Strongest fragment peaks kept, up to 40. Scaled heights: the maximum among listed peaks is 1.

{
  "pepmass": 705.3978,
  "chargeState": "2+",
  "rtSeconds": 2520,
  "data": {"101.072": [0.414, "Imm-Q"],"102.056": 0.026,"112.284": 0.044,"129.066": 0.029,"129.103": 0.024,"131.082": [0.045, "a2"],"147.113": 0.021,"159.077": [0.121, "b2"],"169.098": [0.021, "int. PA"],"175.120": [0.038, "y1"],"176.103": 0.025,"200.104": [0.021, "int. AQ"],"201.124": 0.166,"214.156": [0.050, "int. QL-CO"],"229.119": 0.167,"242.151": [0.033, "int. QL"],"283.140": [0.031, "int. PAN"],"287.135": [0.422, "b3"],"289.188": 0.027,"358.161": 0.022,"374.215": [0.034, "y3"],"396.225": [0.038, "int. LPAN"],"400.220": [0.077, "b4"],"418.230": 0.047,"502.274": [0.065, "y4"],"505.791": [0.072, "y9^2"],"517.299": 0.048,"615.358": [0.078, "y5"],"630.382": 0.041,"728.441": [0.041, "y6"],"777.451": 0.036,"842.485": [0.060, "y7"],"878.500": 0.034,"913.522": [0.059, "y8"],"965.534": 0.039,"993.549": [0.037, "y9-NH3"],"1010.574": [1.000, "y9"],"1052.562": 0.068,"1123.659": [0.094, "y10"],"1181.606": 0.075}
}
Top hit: SAQLPANLIQAQR - 99%
Chemical formula: C60H104N20O19; Calculated monoisotopic mass: 1408.7787 Da; Precursor error: +1.7 ppm; Share of listed intensity explained: 75%; Source protein: 6-phosphogluconate dehydrogenase, decarboxylating (LOC116298045, A0A6P8IBN0); Residues: 436-448; Precursor neutral mass: 1408.781 Da; Order taken from the database: S1-A2, A11-Q12
Likely co-fragmented peptide: VEESSTFLVEAAK/2 at m/z 705.36, with y1 147.113, b2 229.119, y3 289.188, b3 358.161, y4 418.230, y5 517.299, y6 630.382, y7 777.451, y8 878.500, y9 965.534, y10 1052.562, y11 1181.606

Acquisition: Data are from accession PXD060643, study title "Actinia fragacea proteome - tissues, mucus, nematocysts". The biological material was derived from Actinia fragacea. Peptides were generated by digestion with trypsin. The instrument in this experiment was Q Exactive HF; ions were fragmented by HCD.